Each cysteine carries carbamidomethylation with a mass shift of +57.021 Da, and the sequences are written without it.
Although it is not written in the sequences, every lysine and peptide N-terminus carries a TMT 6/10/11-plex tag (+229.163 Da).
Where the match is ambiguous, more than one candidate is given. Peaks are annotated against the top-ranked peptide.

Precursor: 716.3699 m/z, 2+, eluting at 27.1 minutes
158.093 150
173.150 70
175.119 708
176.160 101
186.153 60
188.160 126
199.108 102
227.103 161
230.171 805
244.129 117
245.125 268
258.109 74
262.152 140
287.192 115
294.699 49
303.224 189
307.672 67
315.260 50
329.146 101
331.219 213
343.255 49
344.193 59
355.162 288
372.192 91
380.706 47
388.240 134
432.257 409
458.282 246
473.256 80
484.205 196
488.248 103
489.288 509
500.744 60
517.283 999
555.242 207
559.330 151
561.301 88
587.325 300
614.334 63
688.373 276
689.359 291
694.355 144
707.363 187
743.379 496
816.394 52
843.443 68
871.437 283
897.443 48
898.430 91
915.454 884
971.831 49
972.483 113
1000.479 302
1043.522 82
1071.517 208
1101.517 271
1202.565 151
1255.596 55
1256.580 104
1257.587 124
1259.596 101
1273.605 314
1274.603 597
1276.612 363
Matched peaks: y1+ at 175.119, y2+ at 262.152, y4+ at 432.257, y5+ at 561.301, y6+ at 689.359, y8+ at 915.454, y10+ at 1101.517, b1+ at 331.219, b2+ at 388.240, b3+ at 517.283, b4+ at 614.334, b5+ at 743.379, b6+ at 871.437, b7+ at 1000.479, b8+ at 1071.517, y1-NH3+ at 158.093, y2-NH3+ at 245.125, y3-NH3+ at 344.193, y8-H2O+ at 897.443, y8-NH3+ at 898.430, a1+ at 303.224, a3+ at 489.288, a6+ at 843.443, a7+ at 972.483, a8+ at 1043.522, parent-H2O++ at 707.363, int(EP-CO) at 199.108, int(EP) at 227.103, int(EQ) at 258.109, int(QEA) at 329.146, int(PEQ) at 355.162, int(EPEQ) at 484.205, int(PEQEA) at 555.242, cleaved tag at 230.171
Peptide call: TGEPEQEAVSR
Probability correct: 99%
PTMs: only the fixed ones
Chemical formula: C56[13C]4H99N16[15N]O23
Precursor error: +3.4 ppm
Bond coverage: 10 of 10
Measured neutral mass: 1430.725 Da
Residues whose order the peaks leave open: none

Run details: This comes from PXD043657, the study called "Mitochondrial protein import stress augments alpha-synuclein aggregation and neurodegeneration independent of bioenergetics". The biological material was derived from Mus musculus. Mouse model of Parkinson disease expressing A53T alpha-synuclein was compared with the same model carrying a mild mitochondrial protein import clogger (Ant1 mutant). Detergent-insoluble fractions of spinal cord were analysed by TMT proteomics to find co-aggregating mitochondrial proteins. Experimental condition: material: spinal cord, Triton X-100 insoluble fraction; extract: 0.5% Triton X-100 insoluble fraction. The enzyme used for digestion was trypsin. Mass spectrometer used: Orbitrap Fusion Lumos.